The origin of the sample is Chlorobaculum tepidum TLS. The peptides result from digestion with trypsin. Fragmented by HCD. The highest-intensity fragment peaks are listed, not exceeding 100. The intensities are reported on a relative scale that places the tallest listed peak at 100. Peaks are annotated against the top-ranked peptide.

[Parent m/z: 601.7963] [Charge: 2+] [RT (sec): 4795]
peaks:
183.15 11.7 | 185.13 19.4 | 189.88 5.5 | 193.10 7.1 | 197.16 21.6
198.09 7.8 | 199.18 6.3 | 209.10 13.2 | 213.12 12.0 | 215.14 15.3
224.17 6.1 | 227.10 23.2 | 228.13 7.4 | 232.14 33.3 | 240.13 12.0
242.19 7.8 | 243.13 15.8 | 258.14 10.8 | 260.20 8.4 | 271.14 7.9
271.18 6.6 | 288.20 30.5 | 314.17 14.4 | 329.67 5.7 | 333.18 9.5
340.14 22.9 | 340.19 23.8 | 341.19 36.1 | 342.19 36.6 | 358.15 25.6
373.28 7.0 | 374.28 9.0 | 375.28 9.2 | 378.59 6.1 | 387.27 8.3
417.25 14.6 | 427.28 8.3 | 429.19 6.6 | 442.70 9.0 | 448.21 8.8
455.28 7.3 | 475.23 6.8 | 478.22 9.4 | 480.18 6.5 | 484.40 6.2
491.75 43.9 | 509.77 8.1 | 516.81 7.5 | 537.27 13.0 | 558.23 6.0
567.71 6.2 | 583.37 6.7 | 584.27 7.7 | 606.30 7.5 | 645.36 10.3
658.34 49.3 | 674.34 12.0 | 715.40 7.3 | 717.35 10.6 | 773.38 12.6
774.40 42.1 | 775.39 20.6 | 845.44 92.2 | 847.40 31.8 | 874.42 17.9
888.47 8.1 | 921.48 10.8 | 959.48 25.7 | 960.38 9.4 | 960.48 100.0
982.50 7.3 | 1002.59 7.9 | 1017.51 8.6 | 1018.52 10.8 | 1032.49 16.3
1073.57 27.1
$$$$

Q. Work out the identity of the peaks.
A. y2 +LR (288.20), y3 +E (417.25), y5 +LD (645.36), y6 +E (774.40), y7 +A (845.44), y8 +H (982.50), y8²⁺ (491.75), b3 +GYH (358.15), b4 +A (429.19), b5 +E (558.23), y2-NH3 (271.18), b3-H2O (340.14), a2 (193.10), internal AEL (314.17)

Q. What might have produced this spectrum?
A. GYHAELDELR
Confidence in the match: 99%

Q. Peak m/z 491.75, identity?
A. m/z 491.75 is labelled y8²⁺, which refers to the last 8 residues (HAELDELR), charge 2+.